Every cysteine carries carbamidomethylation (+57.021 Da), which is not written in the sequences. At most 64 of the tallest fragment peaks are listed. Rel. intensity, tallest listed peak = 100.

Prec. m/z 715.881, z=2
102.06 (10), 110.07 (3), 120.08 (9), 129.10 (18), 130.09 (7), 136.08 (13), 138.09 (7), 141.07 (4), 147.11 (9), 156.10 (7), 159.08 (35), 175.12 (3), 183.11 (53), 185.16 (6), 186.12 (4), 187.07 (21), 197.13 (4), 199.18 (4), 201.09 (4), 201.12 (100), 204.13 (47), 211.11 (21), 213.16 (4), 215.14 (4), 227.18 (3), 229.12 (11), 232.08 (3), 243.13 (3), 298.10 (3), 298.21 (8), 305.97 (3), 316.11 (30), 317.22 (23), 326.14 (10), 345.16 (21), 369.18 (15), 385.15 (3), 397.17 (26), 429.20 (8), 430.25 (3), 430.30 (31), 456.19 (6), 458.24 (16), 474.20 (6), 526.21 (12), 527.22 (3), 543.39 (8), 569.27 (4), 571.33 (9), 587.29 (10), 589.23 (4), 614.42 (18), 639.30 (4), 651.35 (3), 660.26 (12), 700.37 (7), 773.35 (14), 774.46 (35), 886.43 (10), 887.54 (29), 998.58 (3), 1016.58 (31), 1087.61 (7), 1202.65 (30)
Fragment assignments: y1 +K (147.11), y2 +G (204.13), y3 +L (317.22), y4 +L (430.30), y5 +I (543.39), y6 +A (614.42), y7 +C (774.46), y8 +L (887.54), y9 +E (1016.58), y10 +A (1087.61), y11 +D (1202.65), b2 +EV (229.12), y1-H2O (129.10), y1-NH3 (130.09), y2-H2O (186.12), y9-H2O (998.58), b2-H2O (211.11), b3-H2O (326.14), b4-H2O (397.17), b5-H2O (526.21), b6-H2O (639.30), a1 (102.06), a2 (201.12), internal-DA-CO (159.08), internal-DA (187.07), internal-IL-CO (199.18), internal-AE (201.09), internal-EL-CO (215.14), internal-IL (227.18), internal-CA (232.08), internal-EL (243.13), internal-DAE-H2O (298.10), internal-AIL (298.21), internal-DAE (316.11), internal-LCA (345.16), internal-DAEL (429.20), internal-LCAI (458.24), internal-AELC (474.20)
Proposed sequence: EVDAELCAILLGK (99%)
Elemental formula: C62H107N15O21S | Theoretical neutral mass: 1429.7487 Da | Matched intensity: 75% | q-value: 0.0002 | Residues whose order the peaks leave open: E1-V2

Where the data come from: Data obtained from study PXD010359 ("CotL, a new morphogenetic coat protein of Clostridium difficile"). The sample was sourced from Clostridioides difficile 630. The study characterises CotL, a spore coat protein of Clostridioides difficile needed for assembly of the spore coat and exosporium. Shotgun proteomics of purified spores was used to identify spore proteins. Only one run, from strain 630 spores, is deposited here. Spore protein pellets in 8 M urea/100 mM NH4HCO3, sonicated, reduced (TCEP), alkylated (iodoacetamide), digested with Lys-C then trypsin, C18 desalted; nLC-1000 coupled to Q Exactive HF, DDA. Conditions of this sample: strain: 630; material: spores; extract: total spore proteins, urea 8 M. The proteins were cleaved with trypsin. Setup: Q Exactive HF, HCD.